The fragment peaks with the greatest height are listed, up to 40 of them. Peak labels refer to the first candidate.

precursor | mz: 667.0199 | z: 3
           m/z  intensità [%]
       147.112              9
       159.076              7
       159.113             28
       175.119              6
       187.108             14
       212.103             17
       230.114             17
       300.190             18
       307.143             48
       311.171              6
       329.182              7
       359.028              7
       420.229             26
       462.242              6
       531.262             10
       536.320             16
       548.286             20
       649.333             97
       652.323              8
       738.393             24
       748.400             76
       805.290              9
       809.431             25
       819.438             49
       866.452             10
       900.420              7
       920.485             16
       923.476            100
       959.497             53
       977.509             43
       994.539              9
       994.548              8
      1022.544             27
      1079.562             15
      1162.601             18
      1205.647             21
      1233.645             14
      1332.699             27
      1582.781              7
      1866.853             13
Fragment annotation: 147.112: y1 | 159.076: internal GT | 159.113: a2 | 187.108: b2 | 212.103: internal TQ-18 | 230.114: internal TQ | 300.190: b3 | 307.143: y2 | 311.171: internal VTQ-18 | 329.182: internal VTQ | 420.229: y3 | 462.242: b10^2 | 531.262: y4-17 | 536.320: b5 | 548.286: y4 | 649.333: y5 | 738.393: b7 | 748.400: y6 | 809.431: b8 | 819.438: y7 | 866.452: b9 | 920.485: y8 | 923.476: b10 | 959.497: y9-18 | 977.509: y9 | 994.548: a11 | 1022.544: b11 | 1079.562: b12 | 1162.601: b13-18 | 1233.645: b14-18 | 1332.699: y14 | 1582.781: y16-18
ID: SVLVHMAAGGVGTAVTQIC[+57.0215]K
Confidence: 99%
Modified residues: carbamidomethylation on C19
Chemical formula: C85H147N25O26S2
Error: -0.6 ppm
Share of listed intensity explained: 92%
Bonds covered: 17 of 19
Protein's organism: Nematostella vectensis
Stretches of unproven order: S1-V2, V4-H5

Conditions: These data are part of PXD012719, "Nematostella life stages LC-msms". Organism(s): Nematostella vectensis. Digestion of the proteins employed trypsin. Spectra from Q Exactive. Peaks come from MaxQuant's processed lists, in which most multiply charged fragments are given as 1+.